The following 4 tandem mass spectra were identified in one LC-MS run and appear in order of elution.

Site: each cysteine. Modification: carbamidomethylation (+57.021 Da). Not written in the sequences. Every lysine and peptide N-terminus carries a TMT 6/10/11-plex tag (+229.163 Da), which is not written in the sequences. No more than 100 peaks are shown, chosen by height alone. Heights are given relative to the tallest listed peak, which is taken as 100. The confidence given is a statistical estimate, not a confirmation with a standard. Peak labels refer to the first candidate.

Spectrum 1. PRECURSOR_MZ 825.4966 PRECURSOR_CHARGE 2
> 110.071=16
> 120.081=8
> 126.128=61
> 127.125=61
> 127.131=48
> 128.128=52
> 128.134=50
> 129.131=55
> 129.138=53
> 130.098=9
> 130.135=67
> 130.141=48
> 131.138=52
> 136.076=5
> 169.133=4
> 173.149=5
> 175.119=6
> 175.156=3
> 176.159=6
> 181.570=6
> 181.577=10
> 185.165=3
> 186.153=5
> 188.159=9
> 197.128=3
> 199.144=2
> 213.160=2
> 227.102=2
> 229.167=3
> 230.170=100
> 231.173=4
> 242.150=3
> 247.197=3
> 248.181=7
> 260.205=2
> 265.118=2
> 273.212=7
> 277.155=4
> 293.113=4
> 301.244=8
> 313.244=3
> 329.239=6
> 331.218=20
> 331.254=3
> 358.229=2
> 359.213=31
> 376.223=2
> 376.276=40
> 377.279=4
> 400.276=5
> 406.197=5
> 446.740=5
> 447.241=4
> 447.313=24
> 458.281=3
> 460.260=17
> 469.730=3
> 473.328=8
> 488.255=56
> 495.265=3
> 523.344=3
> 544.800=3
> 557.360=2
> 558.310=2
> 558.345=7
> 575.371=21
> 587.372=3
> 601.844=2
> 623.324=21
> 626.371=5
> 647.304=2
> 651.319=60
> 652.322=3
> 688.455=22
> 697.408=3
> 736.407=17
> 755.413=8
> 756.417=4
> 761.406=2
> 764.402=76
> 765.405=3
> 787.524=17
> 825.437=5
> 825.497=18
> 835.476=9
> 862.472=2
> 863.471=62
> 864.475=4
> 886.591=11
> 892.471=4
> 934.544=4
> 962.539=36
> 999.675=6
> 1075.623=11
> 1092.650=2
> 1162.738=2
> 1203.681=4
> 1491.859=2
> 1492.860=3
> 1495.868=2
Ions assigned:
y1 +K: 376.276
y2 +A: 447.313
y3 +Q: 575.371
y4 +I: 688.455
y5 +V: 787.524
y6 +V: 886.591
y7 +L: 999.675
y8 +Y: 1162.738
b1 +E: 359.213
b2 +E: 488.255
b3 +Y: 651.319
b4 +L: 764.402
b5 +V: 863.471
b6 +V: 962.539
b7 +I: 1075.623
b8 +Q: 1203.681
y3-H2O: 557.360
y3-NH3: 558.345
a1: 331.218
a2: 460.260
a3: 623.324
a4: 736.407
a5: 835.476
a6: 934.544
p(2+): 825.497
int(LV-CO): 185.165
int(VV): 199.144
int(LV): 213.160
int(IQ): 242.150
int(EY-CO): 265.118
int(YL): 277.155
int(EY): 293.113
int(YLV): 376.223
int(EYL): 406.197
imm Y: 136.076
tag ion: 230.170
reporter ion: 126.128
reporter ion: 127.125
reporter ion: 127.131
reporter ion: 128.128
reporter ion: 128.134
reporter ion: 129.131
reporter ion: 129.138
reporter ion: 130.135
reporter ion: 130.141
reporter ion: 131.138
tag ion 13C: 231.173
y1 13C: 377.279
b3 13C: 652.322
b4 13C: 765.405
b5 13C: 864.475
Best hit: EEYLVVIQAK - secure
Theoretical neutral mass: 1648.9806 Da

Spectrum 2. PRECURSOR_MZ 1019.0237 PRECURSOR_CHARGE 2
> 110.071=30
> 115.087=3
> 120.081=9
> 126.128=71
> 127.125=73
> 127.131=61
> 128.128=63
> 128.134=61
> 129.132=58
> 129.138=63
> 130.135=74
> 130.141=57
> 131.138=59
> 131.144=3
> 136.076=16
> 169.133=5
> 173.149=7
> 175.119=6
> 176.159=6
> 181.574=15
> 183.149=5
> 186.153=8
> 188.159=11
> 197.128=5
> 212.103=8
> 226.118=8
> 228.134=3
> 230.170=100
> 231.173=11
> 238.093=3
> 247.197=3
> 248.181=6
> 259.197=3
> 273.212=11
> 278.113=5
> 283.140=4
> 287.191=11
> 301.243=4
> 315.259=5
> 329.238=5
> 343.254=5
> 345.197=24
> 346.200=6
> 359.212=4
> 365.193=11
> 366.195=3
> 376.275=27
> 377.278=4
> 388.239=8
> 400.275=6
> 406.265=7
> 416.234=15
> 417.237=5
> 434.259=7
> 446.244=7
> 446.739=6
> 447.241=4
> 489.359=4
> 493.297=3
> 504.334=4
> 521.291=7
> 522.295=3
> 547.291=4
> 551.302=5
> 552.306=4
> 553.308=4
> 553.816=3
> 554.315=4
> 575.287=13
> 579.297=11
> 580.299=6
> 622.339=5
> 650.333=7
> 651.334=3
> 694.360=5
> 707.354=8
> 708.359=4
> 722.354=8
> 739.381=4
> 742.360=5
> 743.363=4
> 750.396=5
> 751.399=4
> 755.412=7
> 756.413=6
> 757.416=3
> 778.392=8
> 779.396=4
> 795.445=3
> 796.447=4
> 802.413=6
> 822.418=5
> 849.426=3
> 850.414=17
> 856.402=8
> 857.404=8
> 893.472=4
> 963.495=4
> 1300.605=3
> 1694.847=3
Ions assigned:
y7: 795.445
b1 +D: 345.197
b2 +A: 416.234
b3 +Y: 579.297
b4 +Y: 742.360
b5 +N: 856.402
y5-NH3: 553.308
a2: 388.239
a3: 551.302
imm Y: 136.076
tag ion: 230.170
reporter ion: 126.128
reporter ion: 127.125
reporter ion: 127.131
reporter ion: 128.128
reporter ion: 128.134
reporter ion: 129.132
reporter ion: 129.138
reporter ion: 130.135
reporter ion: 130.141
reporter ion: 131.138
reporter ion: 131.144
tag ion 13C: 231.173
b1 13C: 346.200
b2 13C: 417.237
b3 13C: 580.299
b4 13C: 743.363
b5 13C: 857.404
Best hit: DAYYNLCLPQRPNAL - probable
Theoretical neutral mass: 2036.0352 Da
Probable second peptide in the scan: GFSEGAASTFDYSLK (2+, m/z 1019.53): y1 376.275, b2 434.259, y2 489.359, b3 521.291, b4 650.333, b5 707.354, b6 778.392, b7 849.426

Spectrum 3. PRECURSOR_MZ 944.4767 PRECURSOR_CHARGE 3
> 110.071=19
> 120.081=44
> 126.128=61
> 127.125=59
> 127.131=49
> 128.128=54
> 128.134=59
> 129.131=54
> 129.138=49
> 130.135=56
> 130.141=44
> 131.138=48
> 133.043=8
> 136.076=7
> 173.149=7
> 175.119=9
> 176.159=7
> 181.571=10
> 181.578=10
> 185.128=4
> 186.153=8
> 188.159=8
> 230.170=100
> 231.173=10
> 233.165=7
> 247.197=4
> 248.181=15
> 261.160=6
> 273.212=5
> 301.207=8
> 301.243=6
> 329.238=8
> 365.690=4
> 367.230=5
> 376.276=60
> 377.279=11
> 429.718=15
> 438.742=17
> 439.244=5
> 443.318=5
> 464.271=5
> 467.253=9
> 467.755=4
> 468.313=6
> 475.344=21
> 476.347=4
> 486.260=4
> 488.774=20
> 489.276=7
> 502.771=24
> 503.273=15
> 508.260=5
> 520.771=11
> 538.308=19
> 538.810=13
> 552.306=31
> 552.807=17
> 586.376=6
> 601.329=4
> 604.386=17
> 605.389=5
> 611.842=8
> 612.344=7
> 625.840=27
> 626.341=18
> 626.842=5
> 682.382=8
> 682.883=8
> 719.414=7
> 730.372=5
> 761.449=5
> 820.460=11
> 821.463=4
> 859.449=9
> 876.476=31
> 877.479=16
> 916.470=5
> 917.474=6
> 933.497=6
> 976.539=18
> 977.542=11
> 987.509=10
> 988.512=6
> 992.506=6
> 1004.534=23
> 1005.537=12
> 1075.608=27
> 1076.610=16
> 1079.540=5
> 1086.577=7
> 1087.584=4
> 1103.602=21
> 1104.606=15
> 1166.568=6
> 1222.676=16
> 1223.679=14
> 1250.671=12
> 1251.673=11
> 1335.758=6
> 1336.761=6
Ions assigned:
y1 +K: 376.276
y2 +V: 475.344
y3 +E: 604.386
y4 +D: 719.414
y5 +T: 820.460
y7 +GD: 992.506
y8 +S: 1079.540
y9 +S: 1166.568
b1 +V: 329.238
b4 +RFE: 761.449
b5 +D: 876.476
b5(2+): 438.742
b6 +G: 933.497
b6(2+): 467.253
b7 +A: 1004.534
b7(2+): 502.771
b8 +V: 1103.602
b8(2+): 552.306
b9 +F: 1250.671
b9(2+): 625.840
b10(2+) +L: 682.382
y3-H2O: 586.376
y6-H2O: 917.474
b2-NH3: 468.313
b5-NH3: 859.449
b6-NH3: 916.470
b7-NH3: 987.509
b8-NH3: 1086.577
a1: 301.243
a7: 976.539
a8: 1075.608
a9: 1222.676
int(LA): 185.128
int(FL-CO): 233.165
int(FL): 261.160
imm F: 120.081
imm C(cam): 133.043
tag ion: 230.170
reporter ion: 126.128
reporter ion: 127.125
reporter ion: 127.131
reporter ion: 128.128
reporter ion: 128.134
reporter ion: 129.131
reporter ion: 129.138
reporter ion: 130.135
reporter ion: 130.141
reporter ion: 131.138
tag ion 13C: 231.173
y1 13C: 377.279
b5(2+) 13C: 439.244
b6(2+) 13C: 467.755
y2 13C: 476.347
b7(2+) 13C: 503.273
b8(2+) 13C: 552.807
y3 13C: 605.389
b9(2+) 13C: 626.341
b9(2+) 13C2: 626.842
b10(2+) 13C: 682.883
y5 13C: 821.463
b5 13C: 877.479
a7 13C: 977.542
b7-NH3 13C: 988.512
b7 13C: 1005.537
a8 13C: 1076.610
b8-NH3 13C: 1087.584
b8 13C: 1104.606
a9 13C: 1223.679
b9 13C: 1251.673
Best hit: VRFEDGAVFLAACSSGDTDEVK - secure
Theoretical neutral mass: 2830.4213 Da

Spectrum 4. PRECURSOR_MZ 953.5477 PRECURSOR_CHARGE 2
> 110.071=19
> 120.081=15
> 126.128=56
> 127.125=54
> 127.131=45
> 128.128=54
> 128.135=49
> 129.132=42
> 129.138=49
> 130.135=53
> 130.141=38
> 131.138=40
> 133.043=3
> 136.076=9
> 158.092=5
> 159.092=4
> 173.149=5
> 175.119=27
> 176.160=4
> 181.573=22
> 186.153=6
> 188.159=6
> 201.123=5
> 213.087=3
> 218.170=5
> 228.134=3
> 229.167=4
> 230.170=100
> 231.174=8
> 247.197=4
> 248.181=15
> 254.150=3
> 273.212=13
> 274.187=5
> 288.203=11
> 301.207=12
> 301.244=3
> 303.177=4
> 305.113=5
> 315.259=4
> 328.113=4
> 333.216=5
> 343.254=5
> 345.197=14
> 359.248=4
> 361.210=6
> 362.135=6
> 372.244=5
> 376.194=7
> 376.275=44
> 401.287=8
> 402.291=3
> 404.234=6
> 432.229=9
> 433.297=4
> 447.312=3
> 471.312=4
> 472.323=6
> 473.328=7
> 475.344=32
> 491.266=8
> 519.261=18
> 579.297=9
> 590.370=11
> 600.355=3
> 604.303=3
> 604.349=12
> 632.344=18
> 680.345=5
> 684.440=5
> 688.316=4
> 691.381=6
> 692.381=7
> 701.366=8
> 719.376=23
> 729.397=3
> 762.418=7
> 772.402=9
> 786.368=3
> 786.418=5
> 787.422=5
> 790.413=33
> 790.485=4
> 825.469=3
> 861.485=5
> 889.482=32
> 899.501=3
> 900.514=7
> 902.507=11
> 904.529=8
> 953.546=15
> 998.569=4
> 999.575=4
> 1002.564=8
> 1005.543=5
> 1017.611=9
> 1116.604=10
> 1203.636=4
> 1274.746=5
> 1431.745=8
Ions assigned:
y1 +K: 376.275
y2 +V: 475.344
y3 +D: 590.370
y5 +SI: 790.485
y6 +N: 904.529
y7 +L: 1017.611
y10 +SAV: 1274.746
b1 +D: 345.197
b2 +S: 432.229
b3 +S: 519.261
b4 +L: 632.344
b5 +S: 719.376
b6 +A: 790.413
b7 +V: 889.482
b8 +L: 1002.564
b9 +N: 1116.604
b10 +S: 1203.636
b12 +ID: 1431.745
y1-NH3: 359.248
b5-H2O: 701.366
b6-H2O: 772.402
a2: 404.234
a3: 491.266
a4: 604.349
a5: 691.381
a6: 762.418
a7: 861.485
p(2+): 953.546
tag ion: 230.170
reporter ion: 126.128
reporter ion: 127.125
reporter ion: 127.131
reporter ion: 128.128
reporter ion: 128.135
reporter ion: 129.132
reporter ion: 129.138
reporter ion: 130.135
reporter ion: 130.141
reporter ion: 131.138
tag ion 13C: 231.174
Best hit: DSSLSAVLNSIDVK - secure
Theoretical neutral mass: 1905.0825 Da

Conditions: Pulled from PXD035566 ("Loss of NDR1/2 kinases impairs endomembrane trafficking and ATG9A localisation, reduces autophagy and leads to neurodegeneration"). In terms of species, the sample is from Mus musculus. The study asks how loss of the kinases NDR1 and NDR2 in neurons affects brain proteostasis, endocytosis and autophagy. Hippocampi from five neuron-specific Ndr1/2 double knockout mice and five control littermates at postnatal day 20 were TMT 10-plex labelled and analysed for total proteome and phosphoproteome. Only two runs are deposited: one high-pH fraction of the total proteome acquired with two fragmentation methods. The peptides come from proteins digested with trypsin. Acquisition details: instrument Orbitrap Eclipse, fragmentation HCD.